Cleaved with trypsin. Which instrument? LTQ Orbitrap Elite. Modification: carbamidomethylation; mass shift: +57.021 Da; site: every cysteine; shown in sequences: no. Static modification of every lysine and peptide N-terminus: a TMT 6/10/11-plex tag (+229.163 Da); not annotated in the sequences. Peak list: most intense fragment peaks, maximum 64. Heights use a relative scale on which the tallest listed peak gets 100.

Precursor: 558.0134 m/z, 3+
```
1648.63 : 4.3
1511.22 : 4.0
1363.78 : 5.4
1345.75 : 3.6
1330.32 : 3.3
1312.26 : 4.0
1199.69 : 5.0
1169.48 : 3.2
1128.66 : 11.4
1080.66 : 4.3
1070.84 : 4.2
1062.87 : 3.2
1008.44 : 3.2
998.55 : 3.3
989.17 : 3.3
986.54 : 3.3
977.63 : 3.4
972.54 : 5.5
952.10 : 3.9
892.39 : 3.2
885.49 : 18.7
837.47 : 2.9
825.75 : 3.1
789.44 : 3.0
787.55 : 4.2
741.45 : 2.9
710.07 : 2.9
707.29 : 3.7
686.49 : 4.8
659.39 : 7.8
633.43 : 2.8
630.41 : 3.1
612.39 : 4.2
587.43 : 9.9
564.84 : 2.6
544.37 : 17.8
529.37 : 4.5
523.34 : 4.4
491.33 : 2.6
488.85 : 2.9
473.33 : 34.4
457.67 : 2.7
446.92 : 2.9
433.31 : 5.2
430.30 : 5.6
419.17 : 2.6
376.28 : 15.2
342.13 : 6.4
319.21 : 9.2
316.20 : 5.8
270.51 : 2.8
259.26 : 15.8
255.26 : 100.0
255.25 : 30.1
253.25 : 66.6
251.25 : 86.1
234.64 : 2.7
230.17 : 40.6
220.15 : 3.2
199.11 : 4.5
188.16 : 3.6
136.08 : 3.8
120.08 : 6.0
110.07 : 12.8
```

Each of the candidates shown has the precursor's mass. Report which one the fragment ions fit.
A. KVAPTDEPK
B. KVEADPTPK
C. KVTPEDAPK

It's C: KVTPEDAPK. A count of matched b and y ions gives 6 for A, 6 for B and 12 for C.

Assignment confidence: 0.99
Fragment assignments: 230.17 -> cleaved tag, 342.13 -> int PED, 376.28 -> y1, 473.33 -> y2, 544.37 -> y3, 564.84 -> b6^2, 587.43 -> b1, 659.39 -> y4, 686.49 -> b2, 787.55 -> b3, 885.49 -> y6, 986.54 -> y7, 1128.66 -> b6, 1199.69 -> b7